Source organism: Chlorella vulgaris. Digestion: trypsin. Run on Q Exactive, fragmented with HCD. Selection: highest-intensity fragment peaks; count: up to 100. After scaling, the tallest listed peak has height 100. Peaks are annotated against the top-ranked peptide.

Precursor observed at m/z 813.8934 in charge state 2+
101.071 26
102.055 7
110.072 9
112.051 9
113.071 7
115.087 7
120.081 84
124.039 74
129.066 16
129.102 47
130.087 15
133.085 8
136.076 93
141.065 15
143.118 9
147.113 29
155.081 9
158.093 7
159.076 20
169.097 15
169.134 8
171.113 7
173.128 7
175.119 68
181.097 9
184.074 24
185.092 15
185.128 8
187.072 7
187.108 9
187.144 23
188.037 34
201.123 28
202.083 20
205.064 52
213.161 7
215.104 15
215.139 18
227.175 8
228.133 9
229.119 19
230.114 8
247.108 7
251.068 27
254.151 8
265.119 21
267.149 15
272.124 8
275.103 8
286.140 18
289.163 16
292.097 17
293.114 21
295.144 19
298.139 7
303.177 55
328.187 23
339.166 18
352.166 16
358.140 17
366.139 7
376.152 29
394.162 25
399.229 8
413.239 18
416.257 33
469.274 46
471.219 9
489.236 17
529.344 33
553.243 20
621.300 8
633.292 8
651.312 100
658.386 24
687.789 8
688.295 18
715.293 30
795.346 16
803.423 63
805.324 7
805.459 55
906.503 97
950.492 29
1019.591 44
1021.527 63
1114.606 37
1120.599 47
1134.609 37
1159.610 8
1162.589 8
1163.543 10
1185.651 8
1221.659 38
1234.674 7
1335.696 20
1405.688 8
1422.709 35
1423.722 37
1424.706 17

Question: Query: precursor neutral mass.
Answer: The expression (m/z − 1.00728) × 2 evaluates to 1625.772 Da.

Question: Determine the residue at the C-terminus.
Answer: R, that is, arginine.

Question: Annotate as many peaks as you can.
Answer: 175.119 -> y1 +R, 303.177 -> y3 +GA, 416.257 -> y4 +L, 529.344 -> y5 +I, 658.386 -> y6 +E, 805.459 -> y7 +F, 906.503 -> y8 +T, 1019.591 -> y9 +L, 1134.609 -> y10 +D, 1221.659 -> y11 +S, 1335.696 -> y12 +N, 1422.709 -> y13 +S, 205.064 -> b2 +GM[Oxidation], 292.097 -> b3 +S, 158.093 -> y1-NH3, 399.229 -> y4-NH3, 1405.688 -> y13-NH3, 141.065 -> b2-CH4SO, 413.239 -> internal EILG, 102.055 -> E immonium, 120.081 -> F immonium, 1423.722 -> y13 isotope

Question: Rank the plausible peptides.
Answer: {"GM[Oxidation]SNSDLTFEILGAR": "99%"}